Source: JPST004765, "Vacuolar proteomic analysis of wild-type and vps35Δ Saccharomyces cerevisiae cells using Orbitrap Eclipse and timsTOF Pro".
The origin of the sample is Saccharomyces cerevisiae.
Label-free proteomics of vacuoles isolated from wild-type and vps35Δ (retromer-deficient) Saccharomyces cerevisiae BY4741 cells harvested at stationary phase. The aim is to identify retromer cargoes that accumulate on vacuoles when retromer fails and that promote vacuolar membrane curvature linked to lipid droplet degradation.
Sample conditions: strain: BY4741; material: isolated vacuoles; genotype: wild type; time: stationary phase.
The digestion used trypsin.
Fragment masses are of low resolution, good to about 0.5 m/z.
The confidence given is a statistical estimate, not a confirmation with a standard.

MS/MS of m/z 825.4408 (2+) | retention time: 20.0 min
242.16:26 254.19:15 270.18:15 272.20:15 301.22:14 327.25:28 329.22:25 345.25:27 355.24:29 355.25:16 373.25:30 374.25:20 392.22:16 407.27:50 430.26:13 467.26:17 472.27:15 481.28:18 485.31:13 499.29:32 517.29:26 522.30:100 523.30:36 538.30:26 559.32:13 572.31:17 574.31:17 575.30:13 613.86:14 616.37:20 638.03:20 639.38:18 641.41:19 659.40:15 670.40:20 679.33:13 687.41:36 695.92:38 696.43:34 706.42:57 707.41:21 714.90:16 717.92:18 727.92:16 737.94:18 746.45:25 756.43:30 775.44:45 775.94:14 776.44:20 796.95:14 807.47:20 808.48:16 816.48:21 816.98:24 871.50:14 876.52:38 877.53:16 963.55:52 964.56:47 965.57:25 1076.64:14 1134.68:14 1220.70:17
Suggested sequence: ASTLGSGLSGIALDPYK
Match probability: 0.99
Mods: none; Calculated monoisotopic mass: 1648.8672 Da; Share of listed intensity explained: 51%; Backbone bonds with an ion: 10 of 16; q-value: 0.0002; Species: Saccharomyces cerevisiae; Termini: one end was not made by the enzyme
Annotation:
242.16 26 b3-H2O
254.19 15 ?
270.18 15 ?
272.20 15 ?
301.22 14 ?
327.25 28 ?
329.22 25 ?
345.25 27 a4
355.24 29 b4-H2O
355.25 16 ?
373.25 30 b4
374.25 20 ?
392.22 16 ?
407.27 50 y3
430.26 13 b5
467.26 17 ?
472.27 15 ?
481.28 18 ?
485.31 13 ?
499.29 32 b6-H2O
517.29 26 b6
522.30 100 y4
523.30 36 y4+i
538.30 26 ?
559.32 13 ?
572.31 17 ?
574.31 17 b7
575.30 13 ?
613.86 14 ?
616.37 20 ?
638.03 20 ?
639.38 18 y13(2+)
641.41 19 ?
659.40 15 a8
670.40 20 ?
679.33 13 ?
687.41 36 b8
695.92 38 y14(2+)
696.43 34 ?
706.42 57 y6
707.41 21 y6+i
714.90 16 ?
717.92 18 ?
727.92 16 ?
737.94 18 ?
746.45 25 y15(2+) or a9
756.43 30 b9-H2O
775.44 45 ?
775.94 14 ?
776.44 20 ?
796.95 14 ?
807.47 20 ?
808.48 16 ?
816.48 21 p-H2O(2+)
816.98 24 ?
871.50 14 ?
876.52 38 y8
877.53 16 y8+i
963.55 52 y9
964.56 47 ?
965.57 25 ?
1076.64 14 y10
1134.68 14 ?
1220.70 17 y12